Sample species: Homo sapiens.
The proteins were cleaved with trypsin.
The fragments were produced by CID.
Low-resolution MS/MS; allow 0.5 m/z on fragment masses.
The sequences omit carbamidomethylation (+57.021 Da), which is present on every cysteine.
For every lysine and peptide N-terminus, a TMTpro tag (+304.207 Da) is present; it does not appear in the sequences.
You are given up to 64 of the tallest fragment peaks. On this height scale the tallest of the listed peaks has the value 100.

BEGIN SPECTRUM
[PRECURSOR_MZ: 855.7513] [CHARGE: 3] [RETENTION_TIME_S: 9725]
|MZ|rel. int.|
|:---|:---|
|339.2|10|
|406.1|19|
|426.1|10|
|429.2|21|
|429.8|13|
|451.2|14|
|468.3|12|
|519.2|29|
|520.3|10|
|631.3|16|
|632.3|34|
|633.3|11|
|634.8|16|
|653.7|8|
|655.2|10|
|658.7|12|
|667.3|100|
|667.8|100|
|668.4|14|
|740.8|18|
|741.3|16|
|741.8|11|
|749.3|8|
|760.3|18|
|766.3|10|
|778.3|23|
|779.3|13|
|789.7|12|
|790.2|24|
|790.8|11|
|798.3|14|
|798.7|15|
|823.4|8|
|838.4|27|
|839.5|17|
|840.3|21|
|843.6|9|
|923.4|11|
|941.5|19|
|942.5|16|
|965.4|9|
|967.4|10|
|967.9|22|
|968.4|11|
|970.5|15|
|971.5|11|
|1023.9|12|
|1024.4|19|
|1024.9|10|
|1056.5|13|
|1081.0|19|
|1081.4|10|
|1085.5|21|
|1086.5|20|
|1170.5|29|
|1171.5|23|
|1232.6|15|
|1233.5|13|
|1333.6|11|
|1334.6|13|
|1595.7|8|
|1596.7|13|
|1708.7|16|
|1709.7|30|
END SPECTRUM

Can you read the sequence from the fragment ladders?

Neutral precursor mass: 2564.232 Da, from m/z 855.7513 at charge 3+.

y series (read from the C-terminus; start 19.018, water plus a proton):
y 406.1: +387.1 = a gap of unknown composition
y 519.2: +113.1 = L/I
y 632.3: +113.1 = L/I
y 760.3: +128.0 = tentatively Q, or A + G, order unknown
y 970.5: +210.2 = tentatively L/I + P, order unknown
y 1085.5: +115.0 = D
y 1232.6: +147.1 = F
Spacing between the final y ion and MH+: 1332.6 = a gap of unknown composition

b series, reading in from the N-terminus, initial value a proton (1.007):
b1 468.3: +467.3 = Y with the terminal +304.21
b2 631.3: +163.0 = Y
b3 778.3: +147.0 = F
b4 941.5: +163.2 = Y
b5 1056.5: +115.0 = D
b6 1170.5: +114.0 = N
b7 1333.6: +163.1 = Y
b9 1595.7: +262.1 = tentatively D + F, or D + M(+15.99), or M + M, or V + Y, order unknown
b10 1708.7: +113.0 = L/I

Given the precursor mass, the b ion at 1708.7 and the y ion at 760.3 break bonds that are 97.2 apart: P

Result: YYFYDNYFDLP(128.0 Da)LL(387.1 Da), incomplete where a mass is shown. Mass does not tell L from I, so L stands for either.

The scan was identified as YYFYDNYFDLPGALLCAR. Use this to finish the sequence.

GA weighs 128.059, for the gap of 128.0.
C(cam)AR weighs 387.169, for the gap of 387.1.
Calculated mass 2564.237 Da; observed 2564.232 Da.

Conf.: 0.99
Annotated peaks: 406.1 (y3); 429.2 (y8^2); 468.3 (b1); 519.2 (y4); 520.3 (y4 isotope); 631.3 (b2); 632.3 (y5); 633.3 (y5 isotope); 667.3 (b7^2); 760.3 (y7); 778.3 (b3); 779.3 (b3 isotope); 798.3 (b9^2); 923.4 (b4-H2O); 941.5 (b4); 967.4 (b13^2); 968.4 (y16^2); 970.5 (y9); 971.5 (y9 isotope); 1024.4 (b14^2); 1056.5 (b5); 1081.0 (b15^2); 1085.5 (y10); 1170.5 (b6); 1171.5 (b6 isotope); 1232.6 (y11); 1233.5 (y11 isotope); 1333.6 (b7); 1595.7 (b9); 1708.7 (b10)